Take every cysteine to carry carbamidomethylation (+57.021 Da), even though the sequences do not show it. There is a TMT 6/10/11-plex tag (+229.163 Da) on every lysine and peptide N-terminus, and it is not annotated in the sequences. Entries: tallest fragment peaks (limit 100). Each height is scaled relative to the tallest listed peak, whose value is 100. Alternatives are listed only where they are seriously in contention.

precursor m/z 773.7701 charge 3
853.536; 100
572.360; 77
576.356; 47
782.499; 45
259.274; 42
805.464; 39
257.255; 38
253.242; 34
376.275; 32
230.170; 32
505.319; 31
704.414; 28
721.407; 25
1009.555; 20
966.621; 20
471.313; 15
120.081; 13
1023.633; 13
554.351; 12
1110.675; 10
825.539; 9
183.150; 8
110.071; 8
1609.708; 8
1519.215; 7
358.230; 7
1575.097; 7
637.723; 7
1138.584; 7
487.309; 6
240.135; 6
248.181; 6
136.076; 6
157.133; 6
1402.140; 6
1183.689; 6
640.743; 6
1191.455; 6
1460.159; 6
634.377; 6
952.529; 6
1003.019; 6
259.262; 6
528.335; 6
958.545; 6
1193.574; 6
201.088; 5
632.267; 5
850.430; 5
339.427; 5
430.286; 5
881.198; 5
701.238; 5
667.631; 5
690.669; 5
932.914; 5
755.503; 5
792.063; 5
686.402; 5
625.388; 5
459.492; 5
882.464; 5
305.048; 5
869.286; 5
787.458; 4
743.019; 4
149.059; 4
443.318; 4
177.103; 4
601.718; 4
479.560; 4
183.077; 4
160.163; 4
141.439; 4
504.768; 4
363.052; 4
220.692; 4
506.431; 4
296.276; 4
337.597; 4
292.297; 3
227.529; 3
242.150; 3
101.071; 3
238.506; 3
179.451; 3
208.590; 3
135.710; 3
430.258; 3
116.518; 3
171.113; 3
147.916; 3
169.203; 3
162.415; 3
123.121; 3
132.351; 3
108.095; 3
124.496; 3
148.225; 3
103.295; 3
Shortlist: {"QLTPIAIGSAEGFTQAEK": "99%"}
Calculated mass: 2318.2888 Da
Mass error: -0.1 ppm
Backbone bonds with an ion: 16 of 17
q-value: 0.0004
Taxon: Mytilus galloprovincialis
Precursor neutral mass: 2318.288 Da
Stretches of unproven order: P4-I5
Identified fragments:
376.275 y1
505.319 y2
576.356 y3
704.414 y4
805.464 y5
952.529 y6
1009.555 y7
1138.584 y8
358.230 b1
471.313 b2
572.360 b3
782.499 b5
853.536 b6
966.621 b7
1023.633 b8
1110.675 b9
487.309 y2-H2O
686.402 y4-H2O
787.458 y5-H2O
554.351 b3-H2O
443.318 a2
825.539 a6
171.113 int IG
183.077 int AE-H2O
201.088 int AE
242.150 int AIG
101.071 Imm-Q
120.081 Imm-F
230.170 tag ion

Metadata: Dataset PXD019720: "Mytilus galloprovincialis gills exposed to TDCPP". Organism(s): Mytilus galloprovincialis. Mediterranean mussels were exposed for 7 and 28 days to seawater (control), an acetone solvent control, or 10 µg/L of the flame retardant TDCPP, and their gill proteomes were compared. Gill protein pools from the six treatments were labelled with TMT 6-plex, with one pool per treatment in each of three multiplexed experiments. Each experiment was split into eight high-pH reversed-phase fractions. Conditions of this sample: run type: fraction series; material: gills; mixed conditions: control, solvent control (acetone) and TDCPP 10 µg/L at 7 and 28 days; extract: high pH reversed-phase peptide fraction; fraction: fraction 5. The protease here was trypsin. The mass spectrometer was LTQ Orbitrap Elite.